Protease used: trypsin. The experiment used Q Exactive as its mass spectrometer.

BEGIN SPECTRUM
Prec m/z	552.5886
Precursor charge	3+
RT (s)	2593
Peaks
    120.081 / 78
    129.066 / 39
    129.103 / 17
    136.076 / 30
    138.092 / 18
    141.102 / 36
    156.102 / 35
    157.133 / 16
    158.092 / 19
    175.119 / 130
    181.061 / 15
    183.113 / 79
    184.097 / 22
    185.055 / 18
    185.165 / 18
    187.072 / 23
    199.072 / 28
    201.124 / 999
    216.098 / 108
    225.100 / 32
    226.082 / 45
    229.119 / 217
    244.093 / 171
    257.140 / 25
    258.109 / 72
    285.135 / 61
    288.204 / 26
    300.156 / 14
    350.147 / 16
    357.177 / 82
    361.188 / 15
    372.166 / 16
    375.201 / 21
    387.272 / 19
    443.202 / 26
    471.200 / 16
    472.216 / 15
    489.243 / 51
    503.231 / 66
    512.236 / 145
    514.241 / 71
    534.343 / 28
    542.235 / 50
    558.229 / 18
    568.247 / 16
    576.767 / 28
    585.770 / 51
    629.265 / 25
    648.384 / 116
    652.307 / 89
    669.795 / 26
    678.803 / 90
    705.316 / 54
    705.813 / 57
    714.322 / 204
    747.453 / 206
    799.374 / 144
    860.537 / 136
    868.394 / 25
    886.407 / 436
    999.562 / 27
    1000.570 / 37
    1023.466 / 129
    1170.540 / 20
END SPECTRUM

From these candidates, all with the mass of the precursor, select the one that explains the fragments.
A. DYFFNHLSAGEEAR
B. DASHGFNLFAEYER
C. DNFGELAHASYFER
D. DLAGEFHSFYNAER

Option: D; peptide: DLAGEFHSFYNAER.

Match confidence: 99%
Fragment annotation: {"F immonium": 120.081, "int AG": 129.066, "Y immonium": 136.076, "y1-NH3": 158.092, "y1": 175.119, "int GE": 187.072, "a2": 201.124, "int HS": 225.100, "b2": 229.119, "int FH-CO": 257.140, "int AGE": 258.109, "int FH": 285.135, "b3": 300.156, "b4": 357.177, "int FHS": 372.166, "y3": 375.201, "int GEFH": 471.200, "y4-NH3": 472.216, "y4": 489.243, "y8-H2O^2": 503.231, "y8^2": 512.236, "y13^3": 514.241, "y9-H2O^2": 576.767, "y9^2": 585.770, "y5": 652.307, "y11-H2O^2": 669.795, "y11^2": 678.803, "y12-H2O^2": 705.316, "y12-NH3^2": 705.813, "y12^2": 714.322, "y6": 799.374, "y7-H2O": 868.394, "y7": 886.407, "y8": 1023.466, "y9": 1170.540}